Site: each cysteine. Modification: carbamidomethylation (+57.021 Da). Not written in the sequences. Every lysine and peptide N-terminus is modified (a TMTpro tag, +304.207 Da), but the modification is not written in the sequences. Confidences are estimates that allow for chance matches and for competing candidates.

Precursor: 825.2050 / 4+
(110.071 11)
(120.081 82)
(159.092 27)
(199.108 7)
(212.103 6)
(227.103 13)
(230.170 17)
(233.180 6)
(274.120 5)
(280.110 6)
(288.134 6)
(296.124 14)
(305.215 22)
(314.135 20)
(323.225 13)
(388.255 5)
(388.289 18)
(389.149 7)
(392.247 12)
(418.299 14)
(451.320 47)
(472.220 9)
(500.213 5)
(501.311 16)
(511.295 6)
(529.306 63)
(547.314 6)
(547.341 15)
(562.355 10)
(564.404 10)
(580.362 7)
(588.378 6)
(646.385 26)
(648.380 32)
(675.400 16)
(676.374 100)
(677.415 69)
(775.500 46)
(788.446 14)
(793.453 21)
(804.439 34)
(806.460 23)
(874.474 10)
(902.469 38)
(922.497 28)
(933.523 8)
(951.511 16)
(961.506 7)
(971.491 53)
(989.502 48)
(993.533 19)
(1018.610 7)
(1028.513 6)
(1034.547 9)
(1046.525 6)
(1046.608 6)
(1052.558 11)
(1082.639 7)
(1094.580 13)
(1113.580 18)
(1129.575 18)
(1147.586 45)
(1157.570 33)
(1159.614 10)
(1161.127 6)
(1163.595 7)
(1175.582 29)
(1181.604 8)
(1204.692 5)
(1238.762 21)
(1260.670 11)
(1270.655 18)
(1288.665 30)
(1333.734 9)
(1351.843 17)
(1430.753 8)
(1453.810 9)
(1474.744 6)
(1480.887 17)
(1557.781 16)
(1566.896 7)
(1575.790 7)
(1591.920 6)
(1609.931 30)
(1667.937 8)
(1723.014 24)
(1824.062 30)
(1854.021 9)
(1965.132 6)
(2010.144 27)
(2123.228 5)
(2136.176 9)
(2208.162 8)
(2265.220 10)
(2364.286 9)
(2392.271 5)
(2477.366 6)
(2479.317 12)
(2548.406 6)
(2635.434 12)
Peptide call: SHFPESWLWTIEELKEPEK - 0.99
Matched intensity: 65%; Backbone bonds with an ion: 17 of 18; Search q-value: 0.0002; Source protein: Complement C3 (C3, P01026); Protein positions: 765-783; Taxon: Rattus norvegicus
Peak labels:
H immonium: 110.071
F immonium: 120.081
W immonium: 159.092
internal PE-CO: 199.108
internal PE: 227.103
internal SW: 274.120
internal WT: 288.134
internal PES-H2O: 296.124
whole tag: 305.215
internal PES: 314.135
b_1+: 392.247
y_1+: 451.320
internal PESW: 500.213
a_2+: 501.311
b_2-H2O+: 511.295
b_2+: 529.306
y_2-H2O+: 562.355
y_2+: 580.362
a_3+: 648.380
b_3+: 676.374
y_3+: 677.415
y_4-H2O+: 788.446
y_4+: 806.460
b_16+++: 874.474
b_5+: 902.469
a_6+: 961.506
b_6-H2O+: 971.491
b_6+: 989.502
a_7+: 1147.586
b_7-H2O+: 1157.570
b_7+: 1175.582
y_5+: 1238.762
a_8+: 1260.670
b_8-H2O+: 1270.655
b_8+: 1288.665
y_6+: 1351.843
b_9+: 1474.744
y_7+: 1480.887
b_10-H2O+: 1557.781
b_10+: 1575.790
y_8-H2O+: 1591.920
y_8+: 1609.931
y_9+: 1723.014
y_10+: 1824.062
y_11+: 2010.144
y_12+: 2123.228

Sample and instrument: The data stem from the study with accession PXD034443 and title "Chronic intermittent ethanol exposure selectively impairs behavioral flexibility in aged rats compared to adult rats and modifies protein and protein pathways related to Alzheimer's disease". The biological source of the sample is Rattus norvegicus. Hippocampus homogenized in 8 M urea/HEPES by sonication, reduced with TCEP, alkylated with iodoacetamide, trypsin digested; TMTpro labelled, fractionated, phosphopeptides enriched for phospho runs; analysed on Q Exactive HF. Sample details: material: hippocampus; time: young adult (8 weeks old at start); tmt mix: ethanol gavage and water gavage rats; fraction: 6. Enzyme: trypsin. Run on Q Exactive HF.